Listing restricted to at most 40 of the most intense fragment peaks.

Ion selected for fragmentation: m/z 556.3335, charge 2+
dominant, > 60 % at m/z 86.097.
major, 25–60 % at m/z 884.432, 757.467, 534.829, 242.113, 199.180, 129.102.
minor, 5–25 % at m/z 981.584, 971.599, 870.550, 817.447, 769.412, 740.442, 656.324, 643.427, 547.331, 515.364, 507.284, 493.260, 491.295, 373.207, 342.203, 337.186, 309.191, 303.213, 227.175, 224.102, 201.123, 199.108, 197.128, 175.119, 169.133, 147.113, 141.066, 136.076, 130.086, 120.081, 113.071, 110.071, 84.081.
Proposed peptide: (+43.01)-PTINQLVRK (0.75)
Precursor neutral mass: 1110.652 Da
Peak identities: 84.081 K-NH3 immonium, 86.097 L/I immonium, 113.071 a1, 129.102 y1-H2O, 130.086 y1-NH3, 141.066 b1, 147.113 y1, 224.102 b2-H2O, 242.113 b2, 303.213 y2, 337.186 b3-H2O, 515.364 y4, 547.331 precursor-H2O++, 643.427 y5, 740.442 y6-NH3, 757.467 y6, 870.550 y7, 971.599 y8

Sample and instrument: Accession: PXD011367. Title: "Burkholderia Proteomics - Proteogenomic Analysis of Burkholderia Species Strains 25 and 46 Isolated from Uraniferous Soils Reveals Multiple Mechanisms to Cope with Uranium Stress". Species: Burkholderia sp. H5.7(2011). Sample details: strain: SRS-46; genome: SAMN08567954; material: cells; treatment: uranyl nitrate; dose: 1000 µM uranium; time: 1 day; medium: 4 M medium with 0.04% yeast extract. The digestion used trypsin. The peptides were measured on Q Exactive.